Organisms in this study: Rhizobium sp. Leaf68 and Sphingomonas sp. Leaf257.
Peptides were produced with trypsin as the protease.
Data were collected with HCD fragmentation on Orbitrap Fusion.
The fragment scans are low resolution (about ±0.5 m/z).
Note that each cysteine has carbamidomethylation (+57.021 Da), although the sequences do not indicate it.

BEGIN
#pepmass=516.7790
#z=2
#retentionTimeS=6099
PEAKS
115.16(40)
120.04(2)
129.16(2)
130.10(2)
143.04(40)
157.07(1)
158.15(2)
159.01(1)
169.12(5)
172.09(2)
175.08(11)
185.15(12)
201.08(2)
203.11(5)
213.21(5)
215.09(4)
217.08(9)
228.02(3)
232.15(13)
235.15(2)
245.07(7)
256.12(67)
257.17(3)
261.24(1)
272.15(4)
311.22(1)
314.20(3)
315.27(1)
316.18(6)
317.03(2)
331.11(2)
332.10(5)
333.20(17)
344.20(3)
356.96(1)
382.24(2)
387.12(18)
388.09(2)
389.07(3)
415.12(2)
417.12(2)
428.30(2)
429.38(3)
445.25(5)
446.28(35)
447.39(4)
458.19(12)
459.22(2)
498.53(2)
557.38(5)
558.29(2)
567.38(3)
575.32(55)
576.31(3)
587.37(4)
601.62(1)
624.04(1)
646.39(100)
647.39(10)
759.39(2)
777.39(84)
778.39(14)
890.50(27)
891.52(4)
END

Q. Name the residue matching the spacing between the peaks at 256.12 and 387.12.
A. The two peaks differ by 131.00; this matches methionine (M), residue mass 131.04.

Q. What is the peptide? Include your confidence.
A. (carb)-VIMAELTGR - very likely

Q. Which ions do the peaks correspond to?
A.
ion	m/z
y(1)	175.08
y(2)	232.15
y(3)	333.20
y(4)	446.28
y(5)	575.32
y(6)	646.39
y(7)	777.39
y(8)	890.50
b(1)	143.04
b(2)	256.12
b(3)	387.12
b(4)	458.19
b(5)	587.37
y(1)-NH3	158.15
y(2)-NH3	215.09
y(3)-NH3	316.18
y(5)-H2O	557.38
a(1)	115.16
b(3)+i	388.09
y(4)+i	447.39
b(4)+i	459.22
y(5)+i	576.31
y(6)+i	647.39
y(7)+i	778.39
y(8)+i	891.52

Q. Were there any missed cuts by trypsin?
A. None.